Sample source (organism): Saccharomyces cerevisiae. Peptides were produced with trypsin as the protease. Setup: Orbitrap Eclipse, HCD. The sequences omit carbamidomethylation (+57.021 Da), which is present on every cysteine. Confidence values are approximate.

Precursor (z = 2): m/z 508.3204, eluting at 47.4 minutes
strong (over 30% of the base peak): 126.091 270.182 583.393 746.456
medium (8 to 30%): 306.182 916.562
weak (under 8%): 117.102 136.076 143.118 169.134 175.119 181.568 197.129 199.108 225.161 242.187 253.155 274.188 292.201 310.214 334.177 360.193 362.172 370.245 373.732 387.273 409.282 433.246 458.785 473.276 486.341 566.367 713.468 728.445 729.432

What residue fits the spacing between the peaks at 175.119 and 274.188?
Gap: 99.069 | Match: valine (V) | Residue mass: 99.068

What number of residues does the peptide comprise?
8 residues.

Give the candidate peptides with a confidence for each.
VK[Acetyl]YPVIVR
How sure: 99%

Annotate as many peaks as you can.
126.091: imm(K(ac)-NH3)
136.076: imm(Y)
143.118: imm(K(ac))
169.134: int. PV-CO
175.119: y1
197.129: int. PV
242.187: a2
253.155: b2-NH3
270.182: b2
274.188: y2
292.201: y5 2+
306.182: b5-H2O 2+
310.214: int. PVI
334.177: int. K[Acetyl]Y
360.193: int. YPV
370.245: y3-NH3
373.732: y6 2+
387.273: y3
409.282: int. PVIV
433.246: b3
458.785: y7 2+
473.276: int. YPVI
486.341: y4
566.367: y5-NH3
583.393: y5
729.432: y6-NH3
746.456: y6
916.562: y7

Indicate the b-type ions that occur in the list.
b2 and b3.

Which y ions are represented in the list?
y1, y2, y3, y4, y5, y6 and y7.